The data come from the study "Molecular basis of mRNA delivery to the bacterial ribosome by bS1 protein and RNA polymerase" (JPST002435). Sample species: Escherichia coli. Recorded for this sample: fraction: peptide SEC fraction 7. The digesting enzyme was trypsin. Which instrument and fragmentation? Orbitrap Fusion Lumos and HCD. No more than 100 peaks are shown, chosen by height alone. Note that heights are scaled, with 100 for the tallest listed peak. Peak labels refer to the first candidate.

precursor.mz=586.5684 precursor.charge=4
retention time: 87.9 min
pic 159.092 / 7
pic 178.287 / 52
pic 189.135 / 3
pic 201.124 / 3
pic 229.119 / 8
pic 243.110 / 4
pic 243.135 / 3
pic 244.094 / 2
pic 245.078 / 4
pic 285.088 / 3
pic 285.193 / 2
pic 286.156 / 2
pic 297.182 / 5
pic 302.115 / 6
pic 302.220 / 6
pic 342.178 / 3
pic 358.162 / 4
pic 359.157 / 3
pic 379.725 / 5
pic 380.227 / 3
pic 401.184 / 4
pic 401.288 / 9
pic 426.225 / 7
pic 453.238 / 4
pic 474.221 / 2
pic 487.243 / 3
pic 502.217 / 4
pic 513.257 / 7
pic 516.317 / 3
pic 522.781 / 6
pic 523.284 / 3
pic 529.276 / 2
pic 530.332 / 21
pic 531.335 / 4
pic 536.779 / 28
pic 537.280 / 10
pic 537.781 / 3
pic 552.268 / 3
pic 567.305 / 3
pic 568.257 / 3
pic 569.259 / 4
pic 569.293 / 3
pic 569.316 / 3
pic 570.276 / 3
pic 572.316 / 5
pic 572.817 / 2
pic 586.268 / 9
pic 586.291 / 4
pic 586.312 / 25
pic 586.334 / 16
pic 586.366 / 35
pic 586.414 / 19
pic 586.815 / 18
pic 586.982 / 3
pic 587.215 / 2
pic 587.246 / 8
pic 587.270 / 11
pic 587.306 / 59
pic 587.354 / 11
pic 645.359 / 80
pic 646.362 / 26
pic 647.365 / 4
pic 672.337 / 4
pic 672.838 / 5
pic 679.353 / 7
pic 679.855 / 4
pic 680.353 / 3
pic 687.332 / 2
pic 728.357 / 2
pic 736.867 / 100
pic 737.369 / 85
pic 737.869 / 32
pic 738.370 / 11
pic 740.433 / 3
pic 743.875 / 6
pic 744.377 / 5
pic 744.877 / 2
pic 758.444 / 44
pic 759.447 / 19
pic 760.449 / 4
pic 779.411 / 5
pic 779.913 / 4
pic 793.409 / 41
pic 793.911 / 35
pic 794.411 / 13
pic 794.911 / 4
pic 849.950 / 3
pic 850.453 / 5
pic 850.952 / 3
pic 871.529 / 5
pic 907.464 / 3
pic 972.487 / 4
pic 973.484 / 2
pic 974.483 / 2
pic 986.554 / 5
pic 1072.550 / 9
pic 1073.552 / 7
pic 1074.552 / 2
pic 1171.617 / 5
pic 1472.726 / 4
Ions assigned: 159.092 [imm W], 189.135 [y_1], 201.124 [int. VE-CO], 229.119 [int. VE], 245.078 [int. DE], 285.193 [y_2-NH3], 286.156 [int. VW], 302.115 [int. WD], 302.220 [y_2], 358.162 [int. LDE], 379.725 [y_6(2+)], 380.227 [y_6(2+) M+1], 401.184 [int. VWD], 401.288 [y_3], 453.238 [b_11(3+)], 487.243 [b_8(2+)], 529.276 [b_13(3+)], 530.332 [y_4], 531.335 [y_4 M+1], 536.779 [b_9(2+)], 537.280 [b_9(2+) M+1], 537.781 [b_9(2+) M+2], 645.359 [y_5], 646.362 [y_5 M+1], 647.365 [y_5 M+2], 679.353 [b_11(2+)], 679.855 [b_11(2+) M+1], 680.353 [b_11(2+) M+2], 728.357 [b_12-NH3(2+)], 736.867 [b_12(2+)], 737.369 [b_12(2+) M+1], 737.869 [b_12(2+) M+2], 738.370 [b_12(2+) M+3], 740.433 [y_6-H2O], 758.444 [y_6], 759.447 [y_6 M+1], 760.449 [y_6 M+2], 793.409 [b_13(2+)], 793.911 [b_13(2+) M+1], 794.411 [b_13(2+) M+2], 794.911 [b_13(2+) M+3], 849.950 [b_14(2+)], 850.453 [y_14(2+)], 850.952 [y_14(2+) M+1], 871.529 [y_7], 907.464 [b_15(2+)], 986.554 [y_8], 1072.550 [b_9], 1073.552 [b_9 M+1], 1074.552 [b_9 M+2], 1171.617 [b_10], 1472.726 [b_12]
Call: KMVEREEAVVWDILDEVIR[+14.0157]
ID confidence: strong
Lower-ranked matches: none in contention
PTMs: methylation on R19
Calculated monoisotopic mass: 2342.2304 Da
Error: +6.0 ppm
Intensity explained: 64%
Bonds covered: 12 of 18
Stretches of unproven order: K1-R5, E6-A8